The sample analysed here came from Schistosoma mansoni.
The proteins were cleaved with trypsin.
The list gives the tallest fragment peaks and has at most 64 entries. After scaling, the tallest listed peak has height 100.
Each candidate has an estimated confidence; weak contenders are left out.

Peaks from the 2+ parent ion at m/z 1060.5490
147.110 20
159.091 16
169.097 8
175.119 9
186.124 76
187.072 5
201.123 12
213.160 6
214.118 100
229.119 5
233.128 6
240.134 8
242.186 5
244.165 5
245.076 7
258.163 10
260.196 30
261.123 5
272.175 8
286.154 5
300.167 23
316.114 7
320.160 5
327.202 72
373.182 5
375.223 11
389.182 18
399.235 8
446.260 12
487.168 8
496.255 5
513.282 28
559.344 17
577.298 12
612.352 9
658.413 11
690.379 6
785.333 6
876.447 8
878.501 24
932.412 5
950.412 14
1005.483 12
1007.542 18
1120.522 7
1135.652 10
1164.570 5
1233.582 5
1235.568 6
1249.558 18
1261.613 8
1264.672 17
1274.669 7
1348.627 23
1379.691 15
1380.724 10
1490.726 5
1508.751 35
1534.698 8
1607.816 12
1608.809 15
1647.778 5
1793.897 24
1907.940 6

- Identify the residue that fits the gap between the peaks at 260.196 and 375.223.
  The gap amounts to 115.027; the matching residue is aspartate (D) at residue mass 115.027.

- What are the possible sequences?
  NVIWVEDEKEGYVLADIK, 0.99

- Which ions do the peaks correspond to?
  147.110: y1
159.091: Imm-W
186.124: a2
187.072: int. EG
201.123: int. VE-CO
213.160: int. VI
214.118: b2
229.119: int. VE
242.186: y2-H2O
245.076: int. ED
260.196: y2
286.154: int. WV
320.160: int. GYV
327.202: b3
375.223: y3
446.260: y4
496.255: b4-NH3
513.282: b4
559.344: y5
612.352: b5
658.413: y6
878.501: y8
1007.542: y9
1264.672: y11
1490.726: y13-H2O
1508.751: y13
1607.816: y14
1608.809: y14 isotope
1793.897: y15

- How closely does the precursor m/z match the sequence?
  Referenced to the computed m/z of 1060.5491, the error is -0.1 ppm.

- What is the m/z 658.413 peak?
  The m/z 658.413 peak is y6, meaning the last 6 residues (VLADIK), charge 1+.